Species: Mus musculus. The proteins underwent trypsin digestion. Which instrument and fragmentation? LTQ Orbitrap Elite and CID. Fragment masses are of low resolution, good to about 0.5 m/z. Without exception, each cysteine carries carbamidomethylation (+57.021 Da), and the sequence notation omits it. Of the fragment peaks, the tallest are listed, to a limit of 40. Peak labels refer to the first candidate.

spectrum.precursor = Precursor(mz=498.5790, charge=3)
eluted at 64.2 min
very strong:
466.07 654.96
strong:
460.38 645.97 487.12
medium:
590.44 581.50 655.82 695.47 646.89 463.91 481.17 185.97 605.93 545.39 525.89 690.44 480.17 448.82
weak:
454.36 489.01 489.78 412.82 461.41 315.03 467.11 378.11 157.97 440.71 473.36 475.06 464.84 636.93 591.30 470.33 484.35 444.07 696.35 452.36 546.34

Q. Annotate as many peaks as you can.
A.
* 545.39 = y5
* 378.11 = y7(2+) +PL
* 525.89 = y9(2+) +KS[Phospho]
* 590.44 = y10(2+) +E
* 654.96 = y11(2+) +E
* 690.44 = y12(2+) +A
* 185.97 = b2 +NA
* 315.03 = b3 +E
* 444.07 = b4 +E
* 412.82 = y8-H3PO4(2+)
* 581.50 = y10-H2O(2+)
* 605.93 = y11-H3PO4(2+)
* 645.97 = y11-H2O(2+)
* 466.07 = precursor-H3PO4(3+)
* 546.34 = y5 M+1

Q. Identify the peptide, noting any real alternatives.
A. NAEEKS[Phospho]PLDAVLK, 0.99

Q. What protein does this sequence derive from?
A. Voltage-dependent N-type calcium channel subunit alpha (Cacna1b, A2AIR7), residues 406 to 418.

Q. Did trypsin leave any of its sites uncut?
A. The count is 1, after K5.

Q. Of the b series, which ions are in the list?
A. b2, b3 and b4.

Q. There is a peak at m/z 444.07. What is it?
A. m/z 444.07 is due to b4, that is, the first 4 residues (NAEE), charge 1+.